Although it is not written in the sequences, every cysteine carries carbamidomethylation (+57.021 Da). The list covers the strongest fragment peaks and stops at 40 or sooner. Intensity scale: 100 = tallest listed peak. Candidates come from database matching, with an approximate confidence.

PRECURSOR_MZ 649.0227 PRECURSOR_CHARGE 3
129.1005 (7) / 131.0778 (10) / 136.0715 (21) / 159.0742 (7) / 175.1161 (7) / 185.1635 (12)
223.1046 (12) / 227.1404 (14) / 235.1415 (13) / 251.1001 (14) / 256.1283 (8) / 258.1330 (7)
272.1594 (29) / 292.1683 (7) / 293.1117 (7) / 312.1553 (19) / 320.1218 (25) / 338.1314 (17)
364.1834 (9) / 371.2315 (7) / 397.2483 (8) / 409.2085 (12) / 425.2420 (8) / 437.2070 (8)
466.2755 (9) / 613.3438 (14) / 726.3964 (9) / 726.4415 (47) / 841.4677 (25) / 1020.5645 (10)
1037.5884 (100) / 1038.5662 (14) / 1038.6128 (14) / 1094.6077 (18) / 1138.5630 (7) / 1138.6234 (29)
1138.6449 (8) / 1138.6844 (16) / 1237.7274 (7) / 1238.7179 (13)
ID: SALVSSYVTPVDLFYKR - confident
Mods: none; Molecular formula: C91H141N21O26; Intensity explained: 58%; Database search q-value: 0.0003; Neutral mass: 1944.046 Da
Labelled peaks:
| m/z | ion |
|---|---|
| 159.0742 | b2 |
| 175.1161 | y1 |
| 251.1001 | internal SY |
| 272.1594 | b3 |
| 312.1553 | internal PVD |
| 320.1218 | internal SSY-H2O |
| 338.1314 | internal SSY |
| 364.1834 | internal YVT |
| 371.2315 | b4 |
| 466.2755 | y3 |
| 613.3438 | y4 |
| 726.4415 | y5 |
| 841.4677 | y6 |
| 1020.5645 | y8-NH3 |
| 1037.5884 | y8 |
| 1138.6234 | y9 |

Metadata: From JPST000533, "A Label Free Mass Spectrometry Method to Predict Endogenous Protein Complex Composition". The sample was taken from Arabidopsis thaliana. Protein correlation profiling of native soluble leaf extracts from Arabidopsis to predict the composition of endogenous protein complexes. RuBisCO-depleted cytosol-enriched extracts from two biological replicates were separated by size exclusion and ion exchange chromatography, and each fraction was analysed by label-free LC-MS/MS; elution profiles were clustered to predict complexes. Cleavage enzyme: trypsin.